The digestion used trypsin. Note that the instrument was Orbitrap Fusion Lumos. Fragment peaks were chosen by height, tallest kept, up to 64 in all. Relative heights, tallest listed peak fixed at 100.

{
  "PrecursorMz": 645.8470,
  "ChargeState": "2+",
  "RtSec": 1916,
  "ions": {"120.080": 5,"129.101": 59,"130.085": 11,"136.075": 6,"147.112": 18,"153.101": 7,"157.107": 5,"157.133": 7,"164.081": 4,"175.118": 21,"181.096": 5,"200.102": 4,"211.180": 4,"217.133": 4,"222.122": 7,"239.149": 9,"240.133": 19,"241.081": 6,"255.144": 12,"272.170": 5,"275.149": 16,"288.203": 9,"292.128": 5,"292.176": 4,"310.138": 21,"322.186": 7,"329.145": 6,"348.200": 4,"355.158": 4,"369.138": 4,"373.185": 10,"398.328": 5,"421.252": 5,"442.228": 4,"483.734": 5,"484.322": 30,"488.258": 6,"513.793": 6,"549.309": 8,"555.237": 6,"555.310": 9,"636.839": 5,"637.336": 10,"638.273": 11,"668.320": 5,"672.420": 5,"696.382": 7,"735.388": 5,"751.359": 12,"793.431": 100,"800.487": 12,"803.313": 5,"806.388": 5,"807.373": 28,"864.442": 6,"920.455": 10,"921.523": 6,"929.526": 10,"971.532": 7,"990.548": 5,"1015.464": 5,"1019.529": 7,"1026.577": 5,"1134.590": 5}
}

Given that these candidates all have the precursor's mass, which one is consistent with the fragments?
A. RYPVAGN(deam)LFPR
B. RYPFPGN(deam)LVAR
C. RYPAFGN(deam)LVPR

RYPAFGN(deam)LVPR, choice C.

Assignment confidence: 0.98
Annotated peaks: immonium F (120.080) | immonium Y (136.075) | y1-H2O (157.107) | y1 (175.118) | y2-NH3 (255.144) | y2 (272.170) | a2 (292.176) | internal PAFG (373.185) | y4 (484.322) | b4 (488.258) | p-H2O++ (636.839) | p-NH3++ (637.336) | b7 (807.373) | b8 (920.455) | y9 (971.532) | b9 (1019.529) | y10 (1134.590)